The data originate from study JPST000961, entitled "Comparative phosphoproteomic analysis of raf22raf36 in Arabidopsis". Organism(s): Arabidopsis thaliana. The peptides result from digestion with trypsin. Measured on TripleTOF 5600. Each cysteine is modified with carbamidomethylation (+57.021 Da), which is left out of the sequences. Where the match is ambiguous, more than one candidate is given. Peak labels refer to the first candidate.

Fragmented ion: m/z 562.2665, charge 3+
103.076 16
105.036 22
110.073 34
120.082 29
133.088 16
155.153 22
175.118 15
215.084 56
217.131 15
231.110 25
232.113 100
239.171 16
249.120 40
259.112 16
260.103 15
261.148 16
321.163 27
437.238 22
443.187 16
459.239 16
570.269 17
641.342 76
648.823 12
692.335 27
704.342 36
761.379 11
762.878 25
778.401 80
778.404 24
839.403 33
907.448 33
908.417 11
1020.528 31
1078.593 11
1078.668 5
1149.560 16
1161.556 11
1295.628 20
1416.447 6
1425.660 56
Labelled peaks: 175.118: y1 +R, 437.238: y3 +VY, 641.342: y5 +GF, 321.163: y5^2+, 778.401: y6 +H, 907.448: y7 +E, 1020.528: y8 +L, 1149.560: y9 +E, 648.823: y10^2+ +F, 1425.660: y11 +E, 762.878: y12^2+ +V, 260.103: b2 +CV, 761.379: y6-NH3, 704.342: y11-H2O^2+, 232.113: a2, 110.073: imm(H), 120.082: imm(F)
Proposed peptide: CVEFELEHGFVYR
Est. probability: 99%
Calculated monoisotopic mass: 1683.7715 Da
Precursor mass error: +3.6 ppm
Cleavages seen: 10 of 12
Order taken from the database: G9-F10, V11-Y12